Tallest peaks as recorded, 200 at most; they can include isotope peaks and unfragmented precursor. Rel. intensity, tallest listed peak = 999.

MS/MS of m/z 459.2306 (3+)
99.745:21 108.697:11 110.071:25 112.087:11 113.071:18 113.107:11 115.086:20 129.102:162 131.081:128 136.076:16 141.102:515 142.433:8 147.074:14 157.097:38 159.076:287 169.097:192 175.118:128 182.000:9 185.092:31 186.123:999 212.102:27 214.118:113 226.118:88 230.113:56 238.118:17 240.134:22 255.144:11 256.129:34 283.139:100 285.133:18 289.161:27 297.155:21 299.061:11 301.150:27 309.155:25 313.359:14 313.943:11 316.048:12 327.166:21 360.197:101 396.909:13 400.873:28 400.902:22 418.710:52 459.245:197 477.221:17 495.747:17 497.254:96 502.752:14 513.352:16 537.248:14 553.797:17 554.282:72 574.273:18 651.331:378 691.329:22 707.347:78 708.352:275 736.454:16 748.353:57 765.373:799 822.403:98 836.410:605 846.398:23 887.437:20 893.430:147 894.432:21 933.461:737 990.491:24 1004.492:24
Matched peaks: imm H at 110.071 | imm R-NH3 at 112.087 | int. SA-CO at 131.081 | int. AP-CO at 141.102 | int. SA at 159.076 | int. AP at 169.097 | y_1 at 175.118 | a_2 at 186.123 | int. GGP at 212.102 | b_2 at 214.118 | int. PAG at 226.118 | int. SAA at 230.113 | int. AAP at 240.134 | b_3-H2O at 283.139 | y_2 at 289.161 | int. APAG at 297.155 | b_3 at 301.150 | int. SAAP at 327.166 | y_3 at 360.197 | y_9^2 at 418.710 | int. PGHAN at 477.221 | y_4 at 497.254 | y_11^2 at 502.752 | y_5-NH3 at 537.248 | y_5 at 554.282 | y_6 at 651.331 | y_7-NH3 at 691.329 | b_9-H2O at 707.347 | y_7 at 708.352 | y_8-NH3 at 748.353 | y_8 at 765.373 | b_10 at 822.403 | y_9 at 836.410 | y_10 at 933.461 | y_11 at 1004.492
Leading candidate: (+57.02)-GVSAAPAGGPGHANR [75%]

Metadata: Derived from Schistosoma mansoni. The sample: material: esophageal fragment of adult worm; time: adult, 45 days after mouse infection. The proteins were cleaved with trypsin. For these measurements the instrument was Q Exactive HF.